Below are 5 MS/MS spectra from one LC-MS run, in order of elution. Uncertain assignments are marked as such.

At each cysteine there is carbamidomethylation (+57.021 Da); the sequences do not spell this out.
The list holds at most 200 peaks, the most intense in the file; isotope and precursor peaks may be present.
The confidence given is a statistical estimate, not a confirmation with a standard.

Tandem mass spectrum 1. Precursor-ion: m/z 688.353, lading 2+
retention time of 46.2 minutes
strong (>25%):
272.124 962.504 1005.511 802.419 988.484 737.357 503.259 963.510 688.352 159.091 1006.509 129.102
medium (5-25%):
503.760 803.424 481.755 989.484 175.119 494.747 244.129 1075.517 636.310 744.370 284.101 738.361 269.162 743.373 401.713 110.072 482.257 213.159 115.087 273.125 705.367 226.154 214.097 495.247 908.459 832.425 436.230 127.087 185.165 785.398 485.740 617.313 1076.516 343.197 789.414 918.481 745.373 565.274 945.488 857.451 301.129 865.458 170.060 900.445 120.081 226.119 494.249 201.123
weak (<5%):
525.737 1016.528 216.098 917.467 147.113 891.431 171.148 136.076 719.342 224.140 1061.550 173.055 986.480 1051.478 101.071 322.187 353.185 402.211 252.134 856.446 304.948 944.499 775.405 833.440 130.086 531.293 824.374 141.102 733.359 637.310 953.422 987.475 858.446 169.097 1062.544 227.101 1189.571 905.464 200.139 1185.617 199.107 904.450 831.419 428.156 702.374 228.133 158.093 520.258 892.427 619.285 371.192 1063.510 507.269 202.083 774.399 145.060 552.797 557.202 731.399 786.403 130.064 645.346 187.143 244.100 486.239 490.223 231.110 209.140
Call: GDVVPK(carb)TAENFR
Est. probability: 0.90
Precursor neutral mass: 1374.691 Da
Order not fixed by the main ion series: G1-D2
Fragment assignments: 175.119: y1+ | 322.187: y2+ | 436.230: y3+ | 565.274: y4+ | 636.310: y5+ | 737.357: y6+ | 908.459: y7+ | 1005.511: y8+ | 503.259: y8++ | 552.797: y9++ | 173.055: b2+ | 272.124: b3+ | 371.192: b4+ | 158.093: y1-NH3+ | 619.285: y5-NH3+ | 719.342: y6-H2O+ | 891.431: y7-NH3+ | 988.484: y8-NH3+ | 494.249: y8-H2O++ | 494.747: y8-NH3++ | 353.185: b4-H2O+ | 145.060: a2+ | 244.129: a3+ | 343.197: a4+ | 688.352: precursor++ | 269.162: int. PK(carb) | 120.081: imm. F | 273.125: b3+ isotope | 495.247: y8-NH3++ isotope | 503.760: y8++ isotope | 637.310: y5+ isotope | 738.361: y6+ isotope | 892.427: y7-NH3+ isotope | 989.484: y8-NH3+ isotope | 1006.509: y8+ isotope

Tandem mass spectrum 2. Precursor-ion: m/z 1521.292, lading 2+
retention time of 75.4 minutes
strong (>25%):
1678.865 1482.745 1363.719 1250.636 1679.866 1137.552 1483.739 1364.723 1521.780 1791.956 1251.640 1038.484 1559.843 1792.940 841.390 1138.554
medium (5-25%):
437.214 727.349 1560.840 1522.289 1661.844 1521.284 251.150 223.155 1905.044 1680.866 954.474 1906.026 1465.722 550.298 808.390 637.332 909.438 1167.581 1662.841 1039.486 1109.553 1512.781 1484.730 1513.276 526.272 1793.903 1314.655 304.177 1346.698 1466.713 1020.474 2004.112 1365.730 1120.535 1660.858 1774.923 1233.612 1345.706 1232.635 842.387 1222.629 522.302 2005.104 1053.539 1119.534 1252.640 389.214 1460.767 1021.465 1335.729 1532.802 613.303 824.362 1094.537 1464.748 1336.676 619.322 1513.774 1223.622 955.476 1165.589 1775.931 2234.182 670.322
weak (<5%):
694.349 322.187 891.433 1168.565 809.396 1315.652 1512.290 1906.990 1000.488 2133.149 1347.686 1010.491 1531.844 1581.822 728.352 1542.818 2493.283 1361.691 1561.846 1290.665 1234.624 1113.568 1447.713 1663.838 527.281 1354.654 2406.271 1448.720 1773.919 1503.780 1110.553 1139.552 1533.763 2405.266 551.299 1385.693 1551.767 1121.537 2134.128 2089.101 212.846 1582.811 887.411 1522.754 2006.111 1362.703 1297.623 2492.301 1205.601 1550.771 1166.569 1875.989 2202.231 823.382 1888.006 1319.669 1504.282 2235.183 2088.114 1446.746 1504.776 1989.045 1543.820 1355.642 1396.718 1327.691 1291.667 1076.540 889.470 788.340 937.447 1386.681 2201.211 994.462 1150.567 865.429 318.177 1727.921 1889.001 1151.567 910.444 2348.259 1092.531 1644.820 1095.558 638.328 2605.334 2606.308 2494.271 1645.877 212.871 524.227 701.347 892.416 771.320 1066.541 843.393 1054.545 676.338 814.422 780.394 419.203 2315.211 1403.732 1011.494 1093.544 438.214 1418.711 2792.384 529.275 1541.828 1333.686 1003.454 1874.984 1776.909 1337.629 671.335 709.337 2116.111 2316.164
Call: none found
Precursor neutral mass: 3040.569 Da

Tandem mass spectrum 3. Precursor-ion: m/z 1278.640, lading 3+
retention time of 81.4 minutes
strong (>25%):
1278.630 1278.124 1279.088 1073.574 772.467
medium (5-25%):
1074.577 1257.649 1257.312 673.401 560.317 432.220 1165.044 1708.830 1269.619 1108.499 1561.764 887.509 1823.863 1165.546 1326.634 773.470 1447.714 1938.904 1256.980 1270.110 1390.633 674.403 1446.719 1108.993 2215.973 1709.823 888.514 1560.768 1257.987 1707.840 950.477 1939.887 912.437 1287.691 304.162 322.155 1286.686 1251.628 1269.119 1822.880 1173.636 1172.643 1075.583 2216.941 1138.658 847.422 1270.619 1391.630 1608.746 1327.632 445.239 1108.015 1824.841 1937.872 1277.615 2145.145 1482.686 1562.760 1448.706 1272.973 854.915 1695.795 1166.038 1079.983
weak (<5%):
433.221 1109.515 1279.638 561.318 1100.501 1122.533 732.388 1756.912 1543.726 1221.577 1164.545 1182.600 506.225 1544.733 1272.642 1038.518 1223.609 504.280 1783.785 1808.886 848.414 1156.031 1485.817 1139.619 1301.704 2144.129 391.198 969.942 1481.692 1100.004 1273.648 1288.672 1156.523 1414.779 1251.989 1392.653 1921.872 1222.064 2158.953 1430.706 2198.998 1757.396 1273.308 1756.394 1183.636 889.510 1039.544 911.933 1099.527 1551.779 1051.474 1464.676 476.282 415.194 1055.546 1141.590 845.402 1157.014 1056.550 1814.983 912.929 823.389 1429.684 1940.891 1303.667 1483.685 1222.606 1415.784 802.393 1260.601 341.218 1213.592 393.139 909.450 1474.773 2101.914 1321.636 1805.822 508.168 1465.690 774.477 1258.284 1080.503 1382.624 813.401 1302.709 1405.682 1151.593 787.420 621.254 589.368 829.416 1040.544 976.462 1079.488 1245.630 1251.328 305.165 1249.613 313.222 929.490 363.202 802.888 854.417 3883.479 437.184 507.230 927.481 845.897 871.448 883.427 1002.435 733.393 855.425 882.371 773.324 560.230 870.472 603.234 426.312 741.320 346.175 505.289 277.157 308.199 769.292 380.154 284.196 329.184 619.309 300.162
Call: LADLIERDIVYIASLETLDNGKPYKDSYTVDM(ox)R as its M+1 isotope
Est. probability: 0.45
Next best: LADLIERDIVYIASLETLDN(deam)GKPYKDSYTVDM(ox)R (0.20)
Precursor neutral mass: 3832.898 Da (M+1 peak)
Fragment assignments, assuming the first: 322.155: y2+ | 437.184: y3+ | 1002.435: y8+ | 1390.633: y11+ | 845.402: y14++ | 1138.658: b10+ | 1301.704: b11+ | 1414.779: b12+ | 1485.817: b13+ | 1814.983: b16+ | 2144.129: b19+ | 1756.394: b31++ | 823.389: y7-CH4SO+ | 1326.634: y11-CH4SO+ | 813.401: y14-CH4SO++ | 1122.533: y19-NH3++ | 909.450: b8-NH3+ | 1256.980: precursor-CH4SO+++ | 1272.642: precursor-NH3+++ | 845.897: y14++ isotope | 1257.312: precursor-CH4SO+++ isotope | 1257.649: precursor-CH4SO+++ 2nd isotope | 1257.987: precursor-CH4SO+++ 3rd isotope | 1272.973: precursor-NH3+++ isotope | 1273.308: precursor-NH3+++ 2nd isotope | 1273.648: precursor-NH3+++ 3rd isotope | 1302.709: b11+ isotope | 1327.632: y11-CH4SO+ isotope | 1391.630: y11+ isotope | 1415.784: b12+ isotope | 2145.145: b19+ isotope

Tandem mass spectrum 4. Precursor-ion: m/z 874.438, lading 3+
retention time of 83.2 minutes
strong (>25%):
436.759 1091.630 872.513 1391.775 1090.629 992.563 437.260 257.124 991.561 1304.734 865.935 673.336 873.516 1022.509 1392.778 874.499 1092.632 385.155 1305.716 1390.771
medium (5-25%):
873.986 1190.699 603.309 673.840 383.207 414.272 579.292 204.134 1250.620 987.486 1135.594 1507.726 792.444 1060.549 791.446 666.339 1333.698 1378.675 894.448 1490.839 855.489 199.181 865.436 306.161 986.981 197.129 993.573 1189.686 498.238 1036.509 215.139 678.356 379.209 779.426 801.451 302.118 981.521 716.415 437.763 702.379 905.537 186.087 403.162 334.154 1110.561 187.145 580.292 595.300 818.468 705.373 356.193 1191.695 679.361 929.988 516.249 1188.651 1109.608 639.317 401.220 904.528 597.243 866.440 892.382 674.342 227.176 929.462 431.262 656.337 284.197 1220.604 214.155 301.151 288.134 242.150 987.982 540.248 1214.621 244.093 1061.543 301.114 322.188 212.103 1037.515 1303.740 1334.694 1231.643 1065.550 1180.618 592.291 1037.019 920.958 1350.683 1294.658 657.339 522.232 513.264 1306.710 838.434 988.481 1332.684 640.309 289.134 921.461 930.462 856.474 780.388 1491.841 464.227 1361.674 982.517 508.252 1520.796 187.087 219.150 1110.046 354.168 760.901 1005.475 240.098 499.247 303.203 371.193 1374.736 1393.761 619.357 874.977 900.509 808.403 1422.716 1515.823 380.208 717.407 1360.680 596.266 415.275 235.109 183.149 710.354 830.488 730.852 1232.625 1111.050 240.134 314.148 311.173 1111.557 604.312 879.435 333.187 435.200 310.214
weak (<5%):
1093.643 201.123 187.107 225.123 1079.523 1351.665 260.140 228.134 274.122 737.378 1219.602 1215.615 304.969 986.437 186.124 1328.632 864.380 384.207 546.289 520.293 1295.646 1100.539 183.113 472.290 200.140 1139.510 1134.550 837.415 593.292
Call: LTWFVDQGLVDGWDDPRFPTVR as its M+2 isotope
Est. probability: 0.90
Protein match: glutamate--tRNA ligase (DPMN_099583, A0A9D4LF73)
Precursor neutral mass: 2620.292 Da (M+2 peak)
Order not fixed by the main ion series: L1-T2, G8-L9, G12-D15, P16-R17, P19-R22
Fragment assignments: 472.290: y4+ | 619.357: y5+ | 872.513: y7+ | 436.759: y7++ | 673.336: y11++ | 730.852: y12++ | 780.388: y13++ | 865.436: y15++ | 929.462: y16++ | 986.981: y17++ | 1036.509: y18++ | 1110.046: y19++ | 215.139: b2+ | 401.220: b3+ | 1060.549: b9+ | 228.134: y4-NH3++ | 855.489: y7-NH3+ | 1328.632: y11-NH3+ | 920.958: y16-NH3++ | 197.129: b2-H2O+ | 383.207: b3-H2O+ | 187.145: a2+ | 301.114: int. DQG | 435.200: int. TWF | 384.207: b3-H2O+ isotope | 437.260: y7++ isotope | 437.763: y7++ 2nd isotope | 673.840: y11++ isotope | 674.342: y11++ 2nd isotope | 865.935: y15++ isotope | 866.440: y15++ 2nd isotope | 873.516: y7+ isotope | 921.461: y16-NH3++ isotope | 987.486: y17++ isotope | 987.982: y17++ 2nd isotope | 988.481: y17++ 3rd isotope | 1037.019: y18++ isotope | 1037.515: y18++ 2nd isotope

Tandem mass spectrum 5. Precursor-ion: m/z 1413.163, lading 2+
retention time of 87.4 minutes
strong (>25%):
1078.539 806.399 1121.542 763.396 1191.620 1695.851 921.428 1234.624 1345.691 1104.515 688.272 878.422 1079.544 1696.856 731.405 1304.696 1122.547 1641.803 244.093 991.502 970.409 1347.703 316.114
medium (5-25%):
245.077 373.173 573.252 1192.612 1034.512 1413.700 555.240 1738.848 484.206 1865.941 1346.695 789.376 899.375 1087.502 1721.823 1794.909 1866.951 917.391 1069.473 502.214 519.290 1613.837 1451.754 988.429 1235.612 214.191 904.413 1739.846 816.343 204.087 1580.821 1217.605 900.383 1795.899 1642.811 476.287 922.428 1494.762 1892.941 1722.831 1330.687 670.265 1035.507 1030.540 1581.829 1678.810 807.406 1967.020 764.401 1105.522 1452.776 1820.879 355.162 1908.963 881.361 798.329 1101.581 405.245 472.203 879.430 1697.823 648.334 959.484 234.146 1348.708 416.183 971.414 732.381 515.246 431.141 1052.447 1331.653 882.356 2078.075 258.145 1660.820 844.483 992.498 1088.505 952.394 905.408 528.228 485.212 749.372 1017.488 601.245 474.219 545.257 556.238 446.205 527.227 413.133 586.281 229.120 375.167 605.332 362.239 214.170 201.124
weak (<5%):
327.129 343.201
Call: SGLDEADQTAVDEFLLSLDGTENK(carb)SK
Est. probability: 0.90
Protein match: Enolase (DPMN_159151, A0A9D4IQG2)
Precursor neutral mass: 2824.311 Da
Order not fixed by the main ion series: S1-L3, D12-E13, S25-K26
Fragment assignments: 234.146: y2+ | 405.245: y3+ | 519.290: y4+ | 648.334: y5+ | 749.372: y6+ | 806.399: y7+ | 921.428: y8+ | 1034.512: y9+ | 1121.542: y10+ | 1234.624: y11+ | 1347.703: y12+ | 1494.762: y13+ | 1738.848: y15+ | 1908.963: y17+ | 258.145: b3+ | 373.173: b4+ | 502.214: b5+ | 573.252: b6+ | 688.272: b7+ | 816.343: b8+ | 917.391: b9+ | 988.429: b10+ | 1087.502: b11+ | 789.376: y7-NH3+ | 904.413: y8-NH3+ | 1017.488: y9-NH3+ | 1104.515: y10-NH3+ | 1217.605: y11-NH3+ | 1330.687: y12-NH3+ | 1721.823: y15-NH3+ | 1820.879: y16-NH3+ | 355.162: b4-H2O+ | 484.206: b5-H2O+ | 555.240: b6-H2O+ | 670.265: b7-H2O+ | 798.329: b8-H2O+ | 899.375: b9-H2O+ | 970.409: b10-H2O+ | 1069.473: b11-H2O+ | 474.219: a5+ | 545.257: a6+ | 201.124: int. LS | 229.120: int. LD | 244.093: int. DQ | 245.077: int. DE | 316.114: int. DEA | 431.141: int. DEAD | 485.212: b5-H2O+ isotope | 556.238: b6-H2O+ isotope | 807.406: y7+ isotope | 900.383: b9-H2O+ isotope | 922.428: y8+ isotope | 971.414: b10-H2O+ isotope | 1035.507: y9+ isotope | 1088.505: b11+ isotope | 1105.522: y10-NH3+ isotope | 1122.547: y10+ isotope | 1348.708: y12+ isotope | 1722.831: y15-NH3+ isotope | 1739.846: y15+ isotope

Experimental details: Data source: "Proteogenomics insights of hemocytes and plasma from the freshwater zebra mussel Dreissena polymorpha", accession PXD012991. Species: Dreissena polymorpha. Proteogenomic study of zebra mussel hemolymph combining RNA-seq-derived protein databases with shotgun proteomics to discover immune proteins in hemocytes and plasma. Four hemolymph-derived protein samples were analysed. Protein digestion was performed with trypsin. Measurements were performed with Q Exactive as the instrument.